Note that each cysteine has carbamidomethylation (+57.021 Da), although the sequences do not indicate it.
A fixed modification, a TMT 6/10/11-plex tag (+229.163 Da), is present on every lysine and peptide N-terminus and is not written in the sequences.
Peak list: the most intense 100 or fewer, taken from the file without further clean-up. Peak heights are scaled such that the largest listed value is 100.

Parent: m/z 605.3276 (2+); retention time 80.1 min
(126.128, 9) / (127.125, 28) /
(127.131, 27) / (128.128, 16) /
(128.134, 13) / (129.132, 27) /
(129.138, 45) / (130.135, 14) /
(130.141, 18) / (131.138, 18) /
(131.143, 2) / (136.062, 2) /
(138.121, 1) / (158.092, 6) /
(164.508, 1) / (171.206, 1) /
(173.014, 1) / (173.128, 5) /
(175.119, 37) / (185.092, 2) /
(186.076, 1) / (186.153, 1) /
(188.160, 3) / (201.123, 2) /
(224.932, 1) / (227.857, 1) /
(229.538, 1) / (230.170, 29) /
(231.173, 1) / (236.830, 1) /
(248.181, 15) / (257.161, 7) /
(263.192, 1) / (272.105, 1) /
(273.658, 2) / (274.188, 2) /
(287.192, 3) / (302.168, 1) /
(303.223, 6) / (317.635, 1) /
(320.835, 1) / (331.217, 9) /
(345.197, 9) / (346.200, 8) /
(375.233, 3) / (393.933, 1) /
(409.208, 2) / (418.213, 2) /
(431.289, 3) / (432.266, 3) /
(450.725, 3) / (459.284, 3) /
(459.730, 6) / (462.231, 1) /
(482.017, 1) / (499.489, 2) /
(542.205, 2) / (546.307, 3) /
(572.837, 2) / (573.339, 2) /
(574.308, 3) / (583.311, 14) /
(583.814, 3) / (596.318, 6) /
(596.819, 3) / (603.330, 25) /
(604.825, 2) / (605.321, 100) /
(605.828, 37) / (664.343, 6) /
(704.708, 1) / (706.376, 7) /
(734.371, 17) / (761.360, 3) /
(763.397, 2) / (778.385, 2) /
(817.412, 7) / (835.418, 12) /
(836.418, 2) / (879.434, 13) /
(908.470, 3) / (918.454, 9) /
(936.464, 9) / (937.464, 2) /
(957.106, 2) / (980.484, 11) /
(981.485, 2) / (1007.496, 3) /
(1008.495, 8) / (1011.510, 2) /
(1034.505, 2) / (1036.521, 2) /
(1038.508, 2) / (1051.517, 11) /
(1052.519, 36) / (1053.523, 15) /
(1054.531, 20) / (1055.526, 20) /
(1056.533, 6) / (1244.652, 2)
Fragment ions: 126.128 (reporter ion) | 127.125 (reporter ion) | 127.131 (reporter ion) | 128.128 (reporter ion) | 128.134 (reporter ion) | 129.132 (reporter ion) | 129.138 (reporter ion) | 130.135 (reporter ion) | 130.141 (reporter ion) | 131.138 (reporter ion) | 131.143 (reporter ion) | 158.092 (y1-17) | 173.128 (int TV-28) | 175.119 (y1) | 201.123 (int TV) | 230.170 (whole tag) | 231.173 (whole tag iso1) | 257.161 (y2-17) | 274.188 (y2) | 302.168 (int TTV) | 303.223 (a1) | 331.217 (b1) | 375.233 (y3) | 432.266 (b2) | 546.307 (b3) | 596.318 (precursor-18(2+)) | 596.819 (precursor-18(2+) iso1) | 603.330 (b4) | 605.321 (precursor(2+)) | 605.828 (precursor(2+) iso1) | 664.343 (y6) | 706.376 (a5) | 734.371 (b5) | 761.360 (y7-17) | 778.385 (y7) | 817.412 (b6-18) | 835.418 (b6) | 836.418 (b6 iso1) | 879.434 (y8) | 908.470 (a7) | 918.454 (b7-18) | 936.464 (b7) | 937.464 (b7 iso1)
Best hit: TTNGMTTVR
Assignment confidence: very high, 99%
Chemical formula: C46[13C]4H89N14[15N]O17S
Precursor mass error: +1.7 ppm
Matched intensity: 70%
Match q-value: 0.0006
Source protein: Solute carrier family 15 member 2 (SLC15A2, Q16348)
Residues: 510-518
Organism: Homo sapiens
Measured neutral mass: 1208.641 Da

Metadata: The sample was obtained from Homo sapiens. Sample conditions: material: lung tissue; clinical group: never-smoker lung adenocarcinoma without EGFR or ALK alteration; extract: tryptic peptides, high-pH reversed-phase fraction, global proteome; fraction: 10. Protein digestion was performed with trypsin. The mass spectrometer used was Q Exactive, with HCD as the fragmentation method.